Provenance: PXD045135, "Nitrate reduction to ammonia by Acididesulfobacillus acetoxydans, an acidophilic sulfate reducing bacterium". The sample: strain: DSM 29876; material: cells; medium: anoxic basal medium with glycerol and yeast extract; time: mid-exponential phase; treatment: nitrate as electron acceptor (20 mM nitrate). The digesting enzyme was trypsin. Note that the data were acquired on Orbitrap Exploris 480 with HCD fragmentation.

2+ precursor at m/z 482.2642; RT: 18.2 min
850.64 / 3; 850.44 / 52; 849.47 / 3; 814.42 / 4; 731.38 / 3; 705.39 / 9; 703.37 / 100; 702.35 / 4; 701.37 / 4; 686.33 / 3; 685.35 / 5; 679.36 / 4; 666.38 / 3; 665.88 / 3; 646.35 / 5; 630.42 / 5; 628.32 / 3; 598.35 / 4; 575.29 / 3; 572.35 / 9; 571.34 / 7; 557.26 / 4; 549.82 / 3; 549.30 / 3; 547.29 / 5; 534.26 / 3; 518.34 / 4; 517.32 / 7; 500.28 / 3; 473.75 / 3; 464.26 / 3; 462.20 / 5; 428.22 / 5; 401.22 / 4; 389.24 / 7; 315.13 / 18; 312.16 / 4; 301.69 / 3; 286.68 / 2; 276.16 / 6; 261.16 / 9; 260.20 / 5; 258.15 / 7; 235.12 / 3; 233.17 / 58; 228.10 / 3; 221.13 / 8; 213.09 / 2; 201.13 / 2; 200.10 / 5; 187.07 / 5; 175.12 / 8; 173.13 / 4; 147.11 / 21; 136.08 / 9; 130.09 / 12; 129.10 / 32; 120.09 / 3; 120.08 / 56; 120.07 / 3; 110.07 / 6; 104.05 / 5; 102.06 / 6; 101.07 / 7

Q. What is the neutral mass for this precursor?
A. Result 962.514 Da; calc: (m/z − 1.00728) × 2.

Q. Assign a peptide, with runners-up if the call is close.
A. LFGEQIEK
How sure: 99%

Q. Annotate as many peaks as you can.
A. y6 703.37; a2 233.17; imm. F 120.08; y7 850.44; y1-H2O 129.10; y1 147.11; int(GEQ) 315.13; y1-NH3 130.09; b2 261.16; y2-H2O 258.15; y3 389.24; imm. Q 101.07; imm. E 102.06; y2 276.16; int(GEQI) 428.22; int(FGEQ) 462.20; y5 646.35; a5 547.29; int(GE) 187.07; b5 575.29; parent-NH3(2+) 473.75; y4-NH3 500.28

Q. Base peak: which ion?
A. The peak at m/z 703.37 comes from y6, that is, the last 6 residues (GEQIEK), charge 1+.

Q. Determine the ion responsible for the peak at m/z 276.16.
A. That's y2 at m/z 276.16, in other words the last 2 residues (EK), charge 1+.

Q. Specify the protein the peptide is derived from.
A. Lyase citrate acyl carrier gamma chain citd signal direct (DEACI_2623, A0A8S0WGJ9), residues 42 to 49.